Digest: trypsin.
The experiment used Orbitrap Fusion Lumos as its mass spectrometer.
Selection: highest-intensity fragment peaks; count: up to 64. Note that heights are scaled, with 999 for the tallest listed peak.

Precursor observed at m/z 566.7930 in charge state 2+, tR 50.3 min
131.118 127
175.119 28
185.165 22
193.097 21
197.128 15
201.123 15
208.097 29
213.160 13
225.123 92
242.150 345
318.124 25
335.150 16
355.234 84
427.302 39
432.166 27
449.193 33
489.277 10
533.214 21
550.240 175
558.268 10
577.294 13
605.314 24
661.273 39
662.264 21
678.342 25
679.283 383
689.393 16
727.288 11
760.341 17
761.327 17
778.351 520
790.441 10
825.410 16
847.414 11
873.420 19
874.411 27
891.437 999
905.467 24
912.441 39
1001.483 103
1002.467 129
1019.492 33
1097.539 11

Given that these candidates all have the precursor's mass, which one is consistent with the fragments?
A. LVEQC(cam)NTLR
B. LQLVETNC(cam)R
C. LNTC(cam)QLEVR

Option B: LQLVETNC(cam)R. Matched b and y ions by option: 3 for A, 10 for B and 3 for C.

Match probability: 0.99
Explained peaks:
  175.12 y1
  185.17 int(LV-CO)
  213.16 int(LV)
  225.12 b2-NH3
  242.15 b2
  318.12 y2-NH3
  335.15 y2
  355.23 b3
  432.17 y3-NH3
  449.19 y3
  533.21 y4-NH3
  550.24 y4
  661.27 y5-H2O
  679.28 y5
  760.34 y6-H2O
  761.33 y6-NH3
  778.35 y6
  873.42 y7-H2O
  874.41 y7-NH3
  891.44 y7
  1001.48 y8-H2O
  1002.47 y8-NH3
  1019.49 y8